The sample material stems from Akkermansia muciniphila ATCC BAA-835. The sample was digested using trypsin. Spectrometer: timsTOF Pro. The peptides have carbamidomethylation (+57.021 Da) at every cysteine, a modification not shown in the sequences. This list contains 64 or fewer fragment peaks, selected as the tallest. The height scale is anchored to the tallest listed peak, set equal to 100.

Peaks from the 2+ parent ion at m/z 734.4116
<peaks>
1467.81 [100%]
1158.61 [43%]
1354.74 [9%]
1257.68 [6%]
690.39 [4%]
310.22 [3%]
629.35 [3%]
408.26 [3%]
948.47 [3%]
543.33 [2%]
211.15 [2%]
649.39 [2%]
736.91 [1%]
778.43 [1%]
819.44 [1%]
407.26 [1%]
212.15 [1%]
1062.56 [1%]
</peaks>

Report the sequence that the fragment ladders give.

Neutral mass 1466.809 Da (precursor m/z 734.4116, 2+).

y ladder as read from the C-terminus, with water plus a proton (19.018) as the base:
y? 543.33: +524.31 = a gap, not read here
y? 690.39: +147.06 = F
y? 819.44: +129.05 = E
y? 948.47: +129.03 = E
y? 1158.61: +210.14 = a gap that fits L/I + P (order open)
y? 1257.68: +99.07 = V
y? 1354.74: +97.06 = P
Remaining mass between the last y ion and MH+: 113.08 = L/I

Start at 1.007 (a proton) and follow the b series from the N-terminus:
b? 310.22: +309.21 = a gap, not read here
b? 407.26: +97.04 = P
b? 649.39: +242.13 = a gap that fits E + L/I, or K + N (order open)
b? 778.43: +129.04 = E

Between the cleavages of b 407.26 and y 948.47, by the precursor mass: 113.09 = L/I

Partial sequence: LPVPLEEF{524.31}. Each L may be isoleucine.

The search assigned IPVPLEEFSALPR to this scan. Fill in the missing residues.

- SALPR: calculated 524.307, observed 524.31
Its calculated mass is 1466.813 Da, and the precursor gives 1466.809.

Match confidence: 0.99
Peak labels: b3 310.22 | b4 407.26 | y5 543.33 | y11++ 629.35 | b6 649.39 | y6 690.39 | b7 778.43 | y7 819.44 | y8 948.47 | y10 1158.61 | y11 1257.68 | y12 1354.74 | parent 1467.81